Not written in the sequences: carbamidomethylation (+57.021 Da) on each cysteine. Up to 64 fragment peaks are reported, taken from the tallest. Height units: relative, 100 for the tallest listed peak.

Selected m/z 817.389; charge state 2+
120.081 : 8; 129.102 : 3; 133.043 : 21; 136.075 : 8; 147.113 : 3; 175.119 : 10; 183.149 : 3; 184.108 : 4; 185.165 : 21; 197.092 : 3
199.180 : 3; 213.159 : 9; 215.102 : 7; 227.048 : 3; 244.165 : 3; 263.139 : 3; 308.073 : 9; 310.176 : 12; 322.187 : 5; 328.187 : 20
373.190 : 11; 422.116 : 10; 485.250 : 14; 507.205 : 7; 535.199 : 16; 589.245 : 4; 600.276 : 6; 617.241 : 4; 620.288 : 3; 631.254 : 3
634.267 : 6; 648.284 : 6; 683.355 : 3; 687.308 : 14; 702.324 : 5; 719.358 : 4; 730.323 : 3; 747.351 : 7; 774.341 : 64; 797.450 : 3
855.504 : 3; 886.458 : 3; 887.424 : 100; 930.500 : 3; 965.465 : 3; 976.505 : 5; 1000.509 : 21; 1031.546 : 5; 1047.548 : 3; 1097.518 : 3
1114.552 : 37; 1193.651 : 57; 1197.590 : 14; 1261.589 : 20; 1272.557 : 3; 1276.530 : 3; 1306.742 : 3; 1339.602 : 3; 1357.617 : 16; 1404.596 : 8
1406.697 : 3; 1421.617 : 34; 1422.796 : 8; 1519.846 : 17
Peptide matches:
- VLCM(ox)NILSSDYFR, confident, 99%
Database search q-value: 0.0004
Order not shown by the fragments: V1-L2
Fragment matches:
120.08 → imm F
133.04 → imm C(cam)
136.08 → imm Y
175.12 → y1
185.17 → a2
213.16 → b2
308.07 → int CM(ox)
322.19 → y2
373.19 → b3
422.12 → int CM(ox)N
485.25 → y3
535.20 → int LCM(ox)N
600.28 → y4
617.24 → b5-NH3
634.27 → b5
683.36 → b6-CH4SO
687.31 → y5
719.36 → a6
730.32 → b6-NH3
747.35 → b6
774.34 → y6
887.42 → y7
1000.51 → y8
1097.52 → y9-NH3
1114.55 → y9
1197.59 → y10-CH4SO
1261.59 → y10
1357.62 → y11-CH4SO
1404.60 → y11-NH3
1421.62 → y11

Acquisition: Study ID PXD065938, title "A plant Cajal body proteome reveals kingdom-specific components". This one is from Nicotiana benthamiana. Recorded for this sample: material: leaf nuclear fractions and isolated Cajal bodies; extract: fluorescence-activated sorted nuclei and particles, crosslink reversed; method: label-free, Orbitrap Exploris 480, top20 HCD; pooled peak list. Protein cleavage by trypsin. Where isotope peaks gave a fragment's charge, it was converted to its singly charged m/z.